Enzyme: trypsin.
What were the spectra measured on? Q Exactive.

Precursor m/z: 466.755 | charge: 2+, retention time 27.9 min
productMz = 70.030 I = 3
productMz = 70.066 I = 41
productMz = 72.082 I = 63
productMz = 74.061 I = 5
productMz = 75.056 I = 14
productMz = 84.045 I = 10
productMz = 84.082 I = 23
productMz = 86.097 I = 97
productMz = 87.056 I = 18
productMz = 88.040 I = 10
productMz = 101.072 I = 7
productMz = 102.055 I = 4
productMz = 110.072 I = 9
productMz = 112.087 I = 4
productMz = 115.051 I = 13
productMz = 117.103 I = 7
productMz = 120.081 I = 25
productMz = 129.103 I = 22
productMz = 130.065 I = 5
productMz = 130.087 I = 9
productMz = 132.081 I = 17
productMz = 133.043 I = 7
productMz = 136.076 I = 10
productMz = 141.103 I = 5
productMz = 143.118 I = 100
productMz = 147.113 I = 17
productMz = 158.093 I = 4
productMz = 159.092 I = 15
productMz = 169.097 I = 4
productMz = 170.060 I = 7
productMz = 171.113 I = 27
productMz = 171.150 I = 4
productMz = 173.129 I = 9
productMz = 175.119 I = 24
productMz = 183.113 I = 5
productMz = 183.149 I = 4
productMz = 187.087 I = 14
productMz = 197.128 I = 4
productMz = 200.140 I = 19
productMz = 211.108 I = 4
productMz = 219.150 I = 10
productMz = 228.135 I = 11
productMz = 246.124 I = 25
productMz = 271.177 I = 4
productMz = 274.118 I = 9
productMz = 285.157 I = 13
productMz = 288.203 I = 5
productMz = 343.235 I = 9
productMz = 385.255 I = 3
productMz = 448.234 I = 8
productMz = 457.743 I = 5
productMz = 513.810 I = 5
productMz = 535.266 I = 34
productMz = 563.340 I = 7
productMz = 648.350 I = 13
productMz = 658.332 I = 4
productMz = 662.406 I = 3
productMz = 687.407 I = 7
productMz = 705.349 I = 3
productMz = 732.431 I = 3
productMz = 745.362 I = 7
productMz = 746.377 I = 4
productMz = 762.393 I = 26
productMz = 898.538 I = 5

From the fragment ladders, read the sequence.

At charge 2+, a precursor m/z of 466.755 gives a neutral mass of 931.495 Da.

The y ions, taken from the C-terminus, build up from water plus a proton (19.018):
y1 175.119: +156.101 = R
y2 288.203: +113.084 = L/I
y3 448.234: +160.031 = C(+57.02)
y4 535.266: +87.032 = S
y5 648.350: +113.084 = L/I
y6 762.393: +114.043 = N
The gap from the last y ion to the whole peptide (MH+) is 170.11, which corresponds to a gap that may be A + V, or G + L/I (this step gives no order)

b ions read from the N-terminal end; the starting point is a proton (1.007):
b2 171.113: +170.106 = a gap that may be A + V, or G + L/I (this step gives no order)
b3 285.157: +114.044 = N

That gives [gap 170.106]NLSC[+57.0215]LR; these steps do not settle the rest. L is written for L/I.

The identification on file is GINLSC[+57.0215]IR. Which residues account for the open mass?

GI weighs 170.106, for the gap of 170.106.
Total: 931.491 Da calculated, 931.495 Da from the precursor.

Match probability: 99%
Matched peaks: 86.097: immonium L/I; 87.056: immonium N; 112.087: immonium R-NH3; 133.043: immonium C(cam); 143.118: a2; 158.093: y1-NH3; 171.113: b2; 175.119: y1; 200.140: int IN-CO; 228.135: int IN; 271.177: y2-NH3; 285.157: b3; 288.203: y2; 448.234: y3; 457.743: precursor-H2O++; 535.266: y4; 648.350: y5; 745.362: y6-NH3; 762.393: y6